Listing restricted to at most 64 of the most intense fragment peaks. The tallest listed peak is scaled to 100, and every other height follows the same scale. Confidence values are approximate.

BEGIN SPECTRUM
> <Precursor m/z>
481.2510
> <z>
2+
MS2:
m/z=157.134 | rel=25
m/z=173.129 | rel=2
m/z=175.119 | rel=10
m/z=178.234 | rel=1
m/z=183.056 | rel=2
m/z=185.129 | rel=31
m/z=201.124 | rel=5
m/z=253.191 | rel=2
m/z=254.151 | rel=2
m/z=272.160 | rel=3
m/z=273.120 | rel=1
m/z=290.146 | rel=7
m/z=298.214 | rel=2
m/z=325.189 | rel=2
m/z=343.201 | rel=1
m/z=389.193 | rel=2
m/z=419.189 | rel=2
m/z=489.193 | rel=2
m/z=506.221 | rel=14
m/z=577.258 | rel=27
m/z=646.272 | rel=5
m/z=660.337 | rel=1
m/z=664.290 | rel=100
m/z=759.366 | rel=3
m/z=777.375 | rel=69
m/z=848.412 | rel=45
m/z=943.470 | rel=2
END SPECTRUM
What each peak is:
  157.134 a2
  173.129 int. IS-CO
  175.119 y1
  185.129 b2
  201.124 int. IS
  254.151 int. AIS-H2O
  272.160 int. AIS
  273.120 y2-NH3
  290.146 y2
  298.214 b3
  343.201 int. AISA
  389.193 y7++
  419.189 y3
  489.193 y4-NH3
  506.221 y4
  577.258 y5
  664.290 y6
  759.366 y7-H2O
  777.375 y7
  848.412 y8
Candidate sequences:
1. IAISASEDR | 0.99
Mods: none
Elemental formula: C39H68N12O16
Calculated monoisotopic mass: 960.4876 Da
Mass error: -0.2 ppm
Backbone bonds with an ion: 8 of 8

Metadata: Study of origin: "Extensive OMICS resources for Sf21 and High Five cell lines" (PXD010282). Species in the dataset: Spodoptera frugiperda and Trichoplusia ni. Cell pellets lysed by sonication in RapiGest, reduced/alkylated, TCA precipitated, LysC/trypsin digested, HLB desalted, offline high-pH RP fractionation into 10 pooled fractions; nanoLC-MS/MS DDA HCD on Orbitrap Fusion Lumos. Sample conditions: strain: High Five; material: cells; extract: tryptic peptides, high pH reversed-phase prefractionated; method: MaxQuant Andromeda peak list, HCD FTMS. The digestion used trypsin. Fragment peaks have been charge-reduced to 1+ wherever their charge could be determined.